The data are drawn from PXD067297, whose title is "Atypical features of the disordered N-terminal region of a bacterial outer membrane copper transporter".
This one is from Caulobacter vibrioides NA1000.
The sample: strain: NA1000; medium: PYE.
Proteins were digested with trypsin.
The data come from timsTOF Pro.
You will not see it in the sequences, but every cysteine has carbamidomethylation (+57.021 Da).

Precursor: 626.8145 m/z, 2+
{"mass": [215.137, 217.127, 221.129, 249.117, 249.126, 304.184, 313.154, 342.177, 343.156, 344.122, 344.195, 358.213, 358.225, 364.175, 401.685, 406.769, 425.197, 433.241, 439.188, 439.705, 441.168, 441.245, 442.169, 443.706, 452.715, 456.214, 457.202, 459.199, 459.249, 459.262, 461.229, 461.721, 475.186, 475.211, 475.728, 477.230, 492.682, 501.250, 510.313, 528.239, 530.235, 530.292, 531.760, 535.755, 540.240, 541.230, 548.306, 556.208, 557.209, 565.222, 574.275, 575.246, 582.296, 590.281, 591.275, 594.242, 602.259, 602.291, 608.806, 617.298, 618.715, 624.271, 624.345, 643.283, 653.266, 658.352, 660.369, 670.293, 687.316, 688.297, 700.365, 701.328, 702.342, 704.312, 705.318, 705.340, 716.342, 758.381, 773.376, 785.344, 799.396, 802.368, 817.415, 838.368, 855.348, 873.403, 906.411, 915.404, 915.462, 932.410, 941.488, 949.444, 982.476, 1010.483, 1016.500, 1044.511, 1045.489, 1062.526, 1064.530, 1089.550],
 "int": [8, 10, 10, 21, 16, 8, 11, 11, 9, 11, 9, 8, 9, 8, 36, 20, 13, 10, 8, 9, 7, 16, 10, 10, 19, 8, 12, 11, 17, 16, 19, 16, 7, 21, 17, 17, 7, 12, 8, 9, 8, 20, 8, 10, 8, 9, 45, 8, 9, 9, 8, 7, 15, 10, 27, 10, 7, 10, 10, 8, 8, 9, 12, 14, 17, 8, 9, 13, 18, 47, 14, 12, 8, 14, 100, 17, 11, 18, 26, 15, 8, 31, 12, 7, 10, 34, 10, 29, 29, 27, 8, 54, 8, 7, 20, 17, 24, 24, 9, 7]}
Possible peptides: {"FTLDNNPFLTA": "almost certain"}
PTMs: none; Formula: C58H85N13O18; Calculated mass: 1251.6136 Da; Matched intensity: 41%; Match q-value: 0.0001; Protein match: TonB-dependent receptor (CCNA_02910, A0A0H3CBS1); Observed mass: 1251.614 Da; Peptide ends: one end was not made by the enzyme; Stretches of unproven order: F1-T2, L3-D4, T10-A11
Peak identities: [(221.129, "a2"), (249.126, "b2"), (304.184, "y3"), (344.122, "internal DNN"), (344.195, "b3-H2O"), (358.213, "internal PFL"), (433.241, "y4-H2O"), (441.168, "internal DNNP"), (457.202, "internal LDNN"), (459.262, "internal PFLT"), (477.230, "b4"), (530.292, "y5-H2O"), (548.306, "y5"), (591.275, "b5"), (687.316, "b6-H2O"), (688.297, "b6-NH3"), (705.318, "b6"), (758.381, "y7-H2O"), (785.344, "b7-NH3"), (802.368, "b7"), (873.403, "y8-H2O"), (932.410, "b8-NH3"), (949.444, "b8"), (1044.511, "b9-H2O"), (1045.489, "b9-NH3"), (1062.526, "b9")]